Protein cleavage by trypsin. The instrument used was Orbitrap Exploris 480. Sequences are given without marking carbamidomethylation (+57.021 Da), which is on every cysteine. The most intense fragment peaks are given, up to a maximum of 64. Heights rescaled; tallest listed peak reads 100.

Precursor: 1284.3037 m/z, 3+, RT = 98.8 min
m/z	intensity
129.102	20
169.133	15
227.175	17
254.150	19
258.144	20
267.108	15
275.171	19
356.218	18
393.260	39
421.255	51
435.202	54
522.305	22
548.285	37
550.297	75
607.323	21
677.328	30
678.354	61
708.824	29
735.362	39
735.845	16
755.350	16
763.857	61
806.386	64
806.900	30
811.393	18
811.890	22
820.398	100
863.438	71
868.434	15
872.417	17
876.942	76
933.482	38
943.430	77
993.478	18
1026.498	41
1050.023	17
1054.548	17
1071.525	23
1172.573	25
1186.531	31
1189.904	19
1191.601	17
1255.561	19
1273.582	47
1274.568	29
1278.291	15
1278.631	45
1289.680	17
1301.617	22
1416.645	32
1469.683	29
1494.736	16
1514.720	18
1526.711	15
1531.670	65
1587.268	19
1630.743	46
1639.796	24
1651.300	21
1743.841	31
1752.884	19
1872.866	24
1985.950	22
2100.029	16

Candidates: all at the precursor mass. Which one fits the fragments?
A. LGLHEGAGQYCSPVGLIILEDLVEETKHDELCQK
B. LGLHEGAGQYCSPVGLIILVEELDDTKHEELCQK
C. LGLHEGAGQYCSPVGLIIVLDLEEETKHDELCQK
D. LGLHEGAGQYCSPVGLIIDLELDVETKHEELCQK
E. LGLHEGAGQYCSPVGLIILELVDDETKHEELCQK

E: LGLHEGAGQYCSPVGLIILELVDDETKHEELCQK.

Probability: 99%
Fragment ions: y(2) +QK (275.171); y(3) +C (435.202); y(4) +L (548.285); y(5) +E (677.328); y(7) +HE (943.430); y(8) +K (1071.525); y(9) +T (1172.573); y(10) +E (1301.617); y(11) +D (1416.645); y(11)++ (708.824); y(12) +D (1531.670); y(13) +V (1630.743); y(14) +L (1743.841); y(14)++ (872.417); y(15) +E (1872.866); y(16) +L (1985.950); y(16)++ (993.478); y(17)++ +I (1050.023); y(20)++ +GLI (1191.601); y(22)++ +PV (1289.680); y(25)++ +YCS (1494.736); y(27)++ +GQ (1587.268); y(29)++ +GA (1651.300); y(31)+++ +HE (1189.904); b(4) (421.255); b(5) +E (550.297); b(6) +G (607.323); b(7) +A (678.354); b(9) +GQ (863.438); b(10) +Y (1026.498); b(11) +C (1186.531); b(14) +SPV (1469.683); b(15) +G (1526.711); b(15)++ (763.857); b(16) +L (1639.796); b(16)++ (820.398); b(17) +I (1752.884); b(17)++ (876.942); b(18)++ +I (933.482); b(20)++ +LE (1054.548); y(1)-H2O (129.102); y(2)-NH3 (258.144); b(12)-H2O (1255.561); b(15)-NH3++ (755.350); b(16)-H2O++ (811.393); b(16)-NH3++ (811.890); b(17)-NH3++ (868.434); a(4) (393.260); a(5) (522.305); precursor-H2O+++ (1278.291); precursor-NH3+++ (1278.631); int. LI (227.175); int. PVG (254.150); int. HE (267.108); int. ILE (356.218)